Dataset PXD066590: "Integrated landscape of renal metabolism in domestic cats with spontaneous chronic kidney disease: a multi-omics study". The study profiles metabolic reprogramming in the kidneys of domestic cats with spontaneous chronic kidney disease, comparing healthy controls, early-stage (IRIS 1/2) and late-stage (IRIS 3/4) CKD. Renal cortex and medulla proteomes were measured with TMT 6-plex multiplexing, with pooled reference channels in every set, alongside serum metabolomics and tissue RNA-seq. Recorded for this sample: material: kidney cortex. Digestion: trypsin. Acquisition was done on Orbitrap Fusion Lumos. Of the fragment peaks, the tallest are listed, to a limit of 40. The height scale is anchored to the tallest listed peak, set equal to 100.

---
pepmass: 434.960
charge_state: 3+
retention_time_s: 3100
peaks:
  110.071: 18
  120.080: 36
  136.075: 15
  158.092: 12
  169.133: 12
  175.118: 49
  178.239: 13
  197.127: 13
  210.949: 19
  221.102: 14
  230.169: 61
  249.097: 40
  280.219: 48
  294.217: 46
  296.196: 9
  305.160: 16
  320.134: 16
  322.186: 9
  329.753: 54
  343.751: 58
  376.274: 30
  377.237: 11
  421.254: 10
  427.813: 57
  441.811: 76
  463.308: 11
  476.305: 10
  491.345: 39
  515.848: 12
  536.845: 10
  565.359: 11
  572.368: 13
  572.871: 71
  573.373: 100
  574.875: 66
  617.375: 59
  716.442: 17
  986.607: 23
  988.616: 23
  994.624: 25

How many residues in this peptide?
It contains 7 residues.

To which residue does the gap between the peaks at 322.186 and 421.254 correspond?
They sit 99.068 apart, and that matches valine (V) (residue mass 99.068).

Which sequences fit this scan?
- [TMT6plex]-K[TMT6plex]VPVVFR	0.99

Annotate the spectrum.
120.080 imm. F; 158.092 y1-NH3; 175.118 y1; 230.169 cleaved tag; 294.217 b1 2+; 296.196 internal VPV; 305.160 y2-NH3; 322.186 y2; 343.751 b2 2+; 421.254 y3; 441.811 b4 2+; 491.345 b5 2+; 617.375 y5; 716.442 y6

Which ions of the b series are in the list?
b1, b2, b4 and b5.

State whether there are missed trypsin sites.
Yes; the enzyme missed 1, after K1.